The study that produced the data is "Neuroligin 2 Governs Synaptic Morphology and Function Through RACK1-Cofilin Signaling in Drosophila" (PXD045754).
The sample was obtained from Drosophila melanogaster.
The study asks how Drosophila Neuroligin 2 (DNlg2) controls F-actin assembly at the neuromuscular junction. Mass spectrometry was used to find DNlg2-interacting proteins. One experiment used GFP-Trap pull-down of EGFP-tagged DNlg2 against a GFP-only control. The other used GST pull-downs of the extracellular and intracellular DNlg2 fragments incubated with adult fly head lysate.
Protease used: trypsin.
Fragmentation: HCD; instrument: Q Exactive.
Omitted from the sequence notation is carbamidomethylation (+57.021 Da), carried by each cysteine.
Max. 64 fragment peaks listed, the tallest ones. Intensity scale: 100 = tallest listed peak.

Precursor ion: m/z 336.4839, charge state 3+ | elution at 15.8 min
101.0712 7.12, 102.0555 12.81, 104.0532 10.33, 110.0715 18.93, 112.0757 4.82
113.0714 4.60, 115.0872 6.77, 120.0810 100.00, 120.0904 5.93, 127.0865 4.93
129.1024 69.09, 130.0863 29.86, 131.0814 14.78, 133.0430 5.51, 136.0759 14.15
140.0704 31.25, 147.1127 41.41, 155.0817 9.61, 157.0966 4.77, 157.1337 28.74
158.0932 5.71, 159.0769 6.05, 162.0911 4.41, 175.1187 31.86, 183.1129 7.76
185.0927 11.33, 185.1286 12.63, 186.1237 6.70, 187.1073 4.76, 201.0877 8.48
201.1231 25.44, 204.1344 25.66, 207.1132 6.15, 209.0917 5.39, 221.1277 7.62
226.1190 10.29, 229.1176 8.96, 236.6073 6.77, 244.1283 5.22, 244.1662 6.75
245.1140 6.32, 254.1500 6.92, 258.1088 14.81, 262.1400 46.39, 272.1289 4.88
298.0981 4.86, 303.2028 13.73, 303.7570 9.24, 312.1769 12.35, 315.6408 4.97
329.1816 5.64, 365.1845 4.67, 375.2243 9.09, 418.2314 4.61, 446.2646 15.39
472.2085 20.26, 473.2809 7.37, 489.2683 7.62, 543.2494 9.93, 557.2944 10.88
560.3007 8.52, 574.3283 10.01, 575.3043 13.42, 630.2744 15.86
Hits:
#1 ETFSACHR	0.98
Chemical formula: C41H62N14O14S; Explained intensity: 28%; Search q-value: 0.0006; Protein's organism: Drosophila melanogaster; Observed mass: 1006.430 Da; Order not shown by the fragments: E1-F3
Explained peaks: 120.0810 imm(F), 175.1187 y1, 472.2085 y3, 110.0715 imm(H), 630.2744 y5, 102.0555 a1, 312.1769 y2, 543.2494 y4, 236.6073 y3++, 158.0932 y1-NH3, 133.0430 imm(C(cam)), 315.6408 y5++, 272.1289 y4++